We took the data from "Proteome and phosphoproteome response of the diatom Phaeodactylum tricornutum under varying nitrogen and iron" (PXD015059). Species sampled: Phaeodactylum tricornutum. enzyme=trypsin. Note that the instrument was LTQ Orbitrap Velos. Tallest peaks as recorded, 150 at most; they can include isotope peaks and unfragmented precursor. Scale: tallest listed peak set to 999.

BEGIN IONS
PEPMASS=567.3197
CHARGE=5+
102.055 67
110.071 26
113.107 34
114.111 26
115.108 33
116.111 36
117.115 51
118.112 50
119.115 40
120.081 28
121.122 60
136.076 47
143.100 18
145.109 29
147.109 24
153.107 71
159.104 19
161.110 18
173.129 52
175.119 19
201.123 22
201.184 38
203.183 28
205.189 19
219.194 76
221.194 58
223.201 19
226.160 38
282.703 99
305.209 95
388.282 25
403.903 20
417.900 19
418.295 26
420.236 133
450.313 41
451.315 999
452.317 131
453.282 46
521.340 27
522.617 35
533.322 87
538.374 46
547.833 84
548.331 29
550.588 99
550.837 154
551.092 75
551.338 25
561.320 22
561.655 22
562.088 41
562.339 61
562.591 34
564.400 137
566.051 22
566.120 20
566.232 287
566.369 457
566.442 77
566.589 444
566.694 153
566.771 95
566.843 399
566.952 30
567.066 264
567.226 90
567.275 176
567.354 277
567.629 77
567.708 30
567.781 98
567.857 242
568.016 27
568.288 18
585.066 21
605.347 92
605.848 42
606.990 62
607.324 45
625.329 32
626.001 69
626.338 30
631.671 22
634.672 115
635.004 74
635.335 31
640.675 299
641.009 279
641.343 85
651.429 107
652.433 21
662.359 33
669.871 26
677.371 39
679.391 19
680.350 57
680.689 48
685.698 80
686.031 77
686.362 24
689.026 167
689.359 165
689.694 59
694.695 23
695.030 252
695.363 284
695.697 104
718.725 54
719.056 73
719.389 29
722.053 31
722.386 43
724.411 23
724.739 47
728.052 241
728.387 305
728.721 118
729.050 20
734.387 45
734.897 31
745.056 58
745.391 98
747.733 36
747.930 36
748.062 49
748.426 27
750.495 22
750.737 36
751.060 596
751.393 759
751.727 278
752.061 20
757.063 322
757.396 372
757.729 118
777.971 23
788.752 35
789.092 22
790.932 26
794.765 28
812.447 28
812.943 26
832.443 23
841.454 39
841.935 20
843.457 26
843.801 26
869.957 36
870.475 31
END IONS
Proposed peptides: {"[+304.2054]-DIEK[+304.2054]DEELTHTYVSLK[+304.2054]": "confident, 99%"}
Molecular formula: C105[13C]21H206N29[15N]3O40; Monoisotopic mass: 2831.5685 Da; Intensity explained: 43%; Backbone bonds with an ion: 15 of 15; From protein: SET domain-containing protein (PTTT1_LOCUS2406, A0A8J9SDH3); Residues: 54-69; Order not fixed by the main ion series: none
Fragment assignments: 102.055 [E immonium] | 110.071 [H immonium] | 113.107 [reporter] | 114.111 [reporter] | 115.108 [reporter] | 116.111 [reporter] | 117.115 [reporter] | 118.112 [reporter] | 119.115 [reporter] | 121.122 [reporter] | 136.076 [Y immonium] | 173.129 [internal SL-CO] | 201.123 [internal SL] | 226.160 [y1^2] | 282.703 [y2^2] | 305.209 [whole tag] | 420.236 [b1] | 451.315 [y1] | 452.317 [y1 13C] | 533.322 [b2] | 547.833 [b4^2] | 548.331 [internal K[+304.2054]D] | 564.400 [y2] | 605.347 [b5^2] | 605.848 [b5^2 13C] | 606.990 [b10^3] | 607.324 [b10^3 13C] | 640.675 [b11^3] | 641.009 [b11^3 13C] | 641.343 [b11^3 13C2] | 651.429 [y3] | 652.433 [y3 13C] | 662.359 [b3] | 669.871 [b6^2] | 677.371 [internal EK[+304.2054]D] | 695.030 [b12^3] | 695.363 [b12^3 13C] | 695.697 [b12^3 13C2] | 724.411 [y13^3] | 724.739 [y13^3 13C] | 728.052 [b13^3] | 728.387 [b13^3 13C] | 728.721 [b13^3 13C2] | 729.050 [b13^3 13C3] | 734.387 [b7^2] | 747.930 [y10^2] | 748.426 [y10^2 13C] | 750.495 [y4] | 757.063 [b14^3] | 757.396 [b14^3 13C] | 757.729 [b14^3 13C2] | 790.932 [b8^2] | 794.765 [b15^3] | 812.447 [y11^2] | 812.943 [y11^2 13C] | 832.443 [b9-H2O^2] | 841.454 [b9^2] | 869.957 [y12^2]